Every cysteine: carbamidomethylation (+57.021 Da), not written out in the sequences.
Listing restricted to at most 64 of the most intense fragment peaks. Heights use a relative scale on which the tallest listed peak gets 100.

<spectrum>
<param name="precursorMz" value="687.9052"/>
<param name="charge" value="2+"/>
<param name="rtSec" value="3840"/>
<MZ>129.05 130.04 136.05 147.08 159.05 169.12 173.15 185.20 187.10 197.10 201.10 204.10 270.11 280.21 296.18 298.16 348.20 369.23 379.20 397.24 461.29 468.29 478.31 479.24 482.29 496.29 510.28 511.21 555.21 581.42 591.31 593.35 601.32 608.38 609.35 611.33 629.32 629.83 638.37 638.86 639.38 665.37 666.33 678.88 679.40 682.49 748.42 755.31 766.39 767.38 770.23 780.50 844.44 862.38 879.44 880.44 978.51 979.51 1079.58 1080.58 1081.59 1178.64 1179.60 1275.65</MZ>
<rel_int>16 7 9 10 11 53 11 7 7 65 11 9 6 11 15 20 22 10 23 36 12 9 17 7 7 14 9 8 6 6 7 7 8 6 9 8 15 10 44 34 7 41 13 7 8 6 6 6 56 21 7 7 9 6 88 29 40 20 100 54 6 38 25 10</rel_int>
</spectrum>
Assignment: VPVTVLTGFLGSGK
Confidence in the match: toss-up
Alternative assignments: VPVTVITGFLGSGK, toss-up
Precursor neutral mass: 1373.796 Da
Peak labels (first sequence):
129.05	y1-H2O+
147.08	y1+
169.12	a2+
187.10	y2-NH3+
197.10	b2+
204.10	y2+
296.18	b3+
348.20	y4+
369.23	a4+
379.20	b4-H2O+
397.24	b4+
461.29	y5+
468.29	a5+
478.31	b5-H2O+
496.29	b5+
581.42	a6+
608.38	y6+
609.35	b6+
629.32	y13-H2O++
638.37	y13++
665.37	y7+
666.33	y7+ isotope
678.88	precursor-H2O++
682.49	a7+
748.42	y8-H2O+
766.39	y8+
862.38	y9-NH3+
879.44	y9+
880.44	y9+ isotope
978.51	y10+
979.51	y10+ isotope
1079.58	y11+
1080.58	y11+ isotope
1178.64	y12+
1179.60	y12+ isotope
1275.65	y13+

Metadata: The peptides come from proteins digested with trypsin. Note that the instrument was Orbitrap Fusion. Fragments were measured at unit resolution, so match them within 0.5 m/z.